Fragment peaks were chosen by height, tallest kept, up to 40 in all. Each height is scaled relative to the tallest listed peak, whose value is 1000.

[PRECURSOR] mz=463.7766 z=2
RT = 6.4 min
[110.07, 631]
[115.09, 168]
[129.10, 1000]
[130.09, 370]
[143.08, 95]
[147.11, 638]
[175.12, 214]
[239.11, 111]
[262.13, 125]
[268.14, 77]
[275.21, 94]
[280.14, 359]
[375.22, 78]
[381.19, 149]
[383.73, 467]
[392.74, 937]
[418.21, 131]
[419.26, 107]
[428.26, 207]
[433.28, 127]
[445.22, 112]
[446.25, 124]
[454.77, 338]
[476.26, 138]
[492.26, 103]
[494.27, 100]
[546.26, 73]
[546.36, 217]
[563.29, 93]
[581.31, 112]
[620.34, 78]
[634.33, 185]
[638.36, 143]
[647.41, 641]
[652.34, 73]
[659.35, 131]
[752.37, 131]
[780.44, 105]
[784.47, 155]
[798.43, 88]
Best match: AAHTLSAKK (99%)
PTMs: none | Calculated monoisotopic mass: 925.5345 Da | Error: +4.5 ppm | Share of listed intensity explained: 84% | Protein match: Ferritin-related protein (DEACI_2869, A0A8S0XC94) | Protein positions: 18-26 | Organism: Acididesulfobacillus acetoxydans | Observed mass: 925.539 Da
Peak assignments: 129.10 [y1-H2O], 392.74 [y7^2+], 647.41 [y6], 147.11 [y1], 110.07 [imm. H], 383.73 [y7-H2O^2+], 130.09 [y1-NH3], 280.14 [b3], 454.77 [precursor-H2O^2+], 546.36 [y5], 428.26 [y8^2+], 634.33 [b7-H2O], 115.09 [a2], 784.47 [y7], 381.19 [b4], 476.26 [b5-H2O], 433.28 [y4], 262.13 [b3-H2O], 581.31 [b6], 239.11 [int HT], 419.26 [y8-H2O^2+], 780.44 [b8], 494.27 [b5], 143.08 [b2], 275.21 [y2], 563.29 [b6-H2O], 652.34 [b7]

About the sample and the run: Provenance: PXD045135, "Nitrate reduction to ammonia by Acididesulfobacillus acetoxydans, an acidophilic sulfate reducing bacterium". Species sampled: Acididesulfobacillus acetoxydans. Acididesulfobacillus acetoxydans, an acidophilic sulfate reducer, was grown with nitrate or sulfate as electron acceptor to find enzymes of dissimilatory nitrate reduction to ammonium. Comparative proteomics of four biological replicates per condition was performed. Recorded for this sample: strain: DSM 29876; material: cells; medium: anoxic basal medium with glycerol and yeast extract; time: mid-exponential phase; treatment: nitrate as electron acceptor (20 mM nitrate). Protease used: trypsin. Spectra were acquired by HCD fragmentation; the instrument was Orbitrap Exploris 480.